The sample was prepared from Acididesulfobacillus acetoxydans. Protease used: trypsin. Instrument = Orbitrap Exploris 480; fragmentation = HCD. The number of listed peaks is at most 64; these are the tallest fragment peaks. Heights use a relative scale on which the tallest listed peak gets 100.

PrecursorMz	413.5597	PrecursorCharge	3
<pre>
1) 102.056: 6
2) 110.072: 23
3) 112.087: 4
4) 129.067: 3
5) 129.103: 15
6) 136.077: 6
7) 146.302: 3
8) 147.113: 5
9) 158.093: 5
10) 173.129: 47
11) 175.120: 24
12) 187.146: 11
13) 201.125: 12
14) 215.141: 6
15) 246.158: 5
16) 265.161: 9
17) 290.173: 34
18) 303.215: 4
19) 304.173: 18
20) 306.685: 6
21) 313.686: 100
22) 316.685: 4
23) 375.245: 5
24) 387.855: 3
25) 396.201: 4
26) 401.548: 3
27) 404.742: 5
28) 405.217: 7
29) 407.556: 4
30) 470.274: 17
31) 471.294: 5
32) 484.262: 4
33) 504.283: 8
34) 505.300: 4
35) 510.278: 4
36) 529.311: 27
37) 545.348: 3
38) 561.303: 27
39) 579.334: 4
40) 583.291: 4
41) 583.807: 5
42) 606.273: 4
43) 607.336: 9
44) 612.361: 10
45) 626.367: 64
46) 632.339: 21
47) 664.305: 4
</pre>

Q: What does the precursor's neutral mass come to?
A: Applying (m/z − 1.00728) × 3 yields 1237.657 Da.

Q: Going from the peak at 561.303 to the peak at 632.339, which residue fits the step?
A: Here the gap is 71.036, a match for alanine (A) with its residue mass of 71.037.

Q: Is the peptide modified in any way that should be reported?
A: No, nothing to report.

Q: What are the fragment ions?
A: y1 +R (175.120); y3 +TV (375.245); y4 +E (504.283); y5 +G (561.303); y6 +A (632.339); b4 (470.274); b5 +H (607.336); b5++ (304.173); y1-NH3 (158.093); p-H2O+++ (407.556); E immonium (102.056); H immonium (110.072); R-NH3 immonium (112.087)

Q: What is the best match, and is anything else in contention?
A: LRAEHAGETVR - 99%